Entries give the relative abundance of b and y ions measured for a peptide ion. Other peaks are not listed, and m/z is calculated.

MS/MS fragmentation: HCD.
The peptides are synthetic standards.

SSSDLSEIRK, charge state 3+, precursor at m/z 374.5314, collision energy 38
147.113	210 y1
175.071	430 b2
208.653	20 y3++
303.214	140 y2
316.690	70 y5++
373.232	50 y6++
377.130	30 b4
416.298	639 y3
430.745	20 y7++
474.261	10 y8++
545.341	300 y4
632.373	999 y5
745.457	270 y6
860.484	110 y7
947.516	10 y8

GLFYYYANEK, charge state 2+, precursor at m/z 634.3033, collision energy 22
147.113	40 y1
171.113	410 b2
276.155	50 y2
318.181	999 b3
390.198	190 y3
394.185	20 y6++
461.235	240 y4
475.716	70 y7++
481.245	180 b4
549.251	809 y8++
605.793	10 y9++
624.299	519 y5
644.308	80 b5
787.362	929 y6
807.371	30 b6
878.408	20 b7
950.425	729 y7
1097.494	340 y8

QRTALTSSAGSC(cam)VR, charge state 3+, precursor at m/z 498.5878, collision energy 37
175.119	190 y1
229.130	10 b4++
261.129	20 y4++
274.187	60 y2
285.167	20 b2
336.195	80 b6++
386.215	20 b3
434.218	130 y3
457.252	420 b4
521.250	210 y4
570.336	460 b5
578.271	999 y5
649.309	450 y6
671.383	110 b6
736.341	290 y7
758.416	70 b7
823.373	180 y8
845.448	30 b8

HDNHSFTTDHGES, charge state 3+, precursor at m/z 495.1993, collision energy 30
106.050	50 y1
252.601	999 b4++
253.093	430 b2
296.117	959 b5++
367.136	260 b3
369.651	170 b6++
420.175	70 b7++
429.173	230 y4
504.195	380 b4
528.213	350 b9++
544.200	80 y5
591.227	140 b5
616.252	70 y11++
625.253	80 b11++
645.247	200 y6
673.766	90 y12++
738.295	60 b6
746.295	569 y7
893.364	310 y8
980.396	110 y9
1055.418	120 b9

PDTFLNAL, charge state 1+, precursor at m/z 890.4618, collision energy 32
203.139	30 y2
213.087	340 b2
314.135	999 b3
317.182	70 y3
430.266	40 y4
461.203	589 b4
574.287	400 b5
688.330	240 b6
759.367	240 b7

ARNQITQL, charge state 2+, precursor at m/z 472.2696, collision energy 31
132.102	350 y1
228.146	60 b2
235.627	110 b4++
260.160	100 y2
292.169	40 b5++
342.188	130 b3
342.693	270 b6++
361.208	60 y3
406.722	60 b7++
470.247	999 b4
583.331	849 b5
684.379	559 b6
812.437	380 b7

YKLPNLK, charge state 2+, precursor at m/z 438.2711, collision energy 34
147.113	170 y1
236.150	10 y4++
260.197	160 y2
292.166	170 b2
356.739	90 y6++
374.240	130 y3
405.250	160 b3
471.293	999 y4
584.377	789 y5
616.345	30 b5
712.472	200 y6

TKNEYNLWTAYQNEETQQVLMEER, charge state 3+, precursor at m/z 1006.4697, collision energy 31
175.119	360 y1
230.150	100 b2
304.162	529 y2
339.168	80 y5++
433.204	609 y3
564.245	639 y4
636.299	150 b5
677.329	999 y5
750.342	160 b6
776.397	480 y6
863.426	250 b7
904.456	519 y7
1032.514	490 y8
1049.505	170 b8
1133.562	589 y9
1221.590	150 b10
1262.604	410 y10
1391.647	190 y11
1505.690	300 y12